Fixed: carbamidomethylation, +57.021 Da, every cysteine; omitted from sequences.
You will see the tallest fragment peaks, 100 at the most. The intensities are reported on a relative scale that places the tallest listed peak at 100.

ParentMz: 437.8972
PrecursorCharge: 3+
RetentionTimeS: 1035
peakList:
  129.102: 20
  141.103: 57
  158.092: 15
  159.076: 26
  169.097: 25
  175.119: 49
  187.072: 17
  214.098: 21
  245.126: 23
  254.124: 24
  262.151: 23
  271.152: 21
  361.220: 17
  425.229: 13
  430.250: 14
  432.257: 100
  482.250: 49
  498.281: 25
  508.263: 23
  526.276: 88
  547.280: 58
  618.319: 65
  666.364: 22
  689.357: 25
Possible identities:
1. NRPGTPAADAVSR (prob. 0.99)
Molecular formula: C53H90N20O19 | Bond coverage: 10 of 12 | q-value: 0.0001 | Measured neutral mass: 1310.670 Da | Order not fixed by the main ion series: N1-R2, P3-G4
Matched peaks: y1 +R = 175.119 | y2 +S = 262.151 | y3 +V = 361.220 | y4 +A = 432.257 | y5 +D = 547.280 | y6 +A = 618.319 | y7 +A = 689.357 | b2 +NR = 271.152 | b4 +PG = 425.229 | b5 +T = 526.276 | y1-NH3 = 158.092 | y2-NH3 = 245.126 | b2-NH3 = 254.124 | b5-H2O = 508.263 | a5 = 498.281 | int. PA-CO = 141.103 | int. GT = 159.076 | int. PA = 169.097 | int. AD = 187.072

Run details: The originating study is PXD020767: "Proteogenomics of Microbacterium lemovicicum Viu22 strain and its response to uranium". The biological source of the sample is Microbacterium sp. LEw-1055. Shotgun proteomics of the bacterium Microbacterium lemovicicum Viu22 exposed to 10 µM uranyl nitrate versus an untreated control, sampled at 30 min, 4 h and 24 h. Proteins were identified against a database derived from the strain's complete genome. Sample details: strain: Viu22. Enzymatic digestion was performed using trypsin. Spectra were acquired on Q Exactive HF.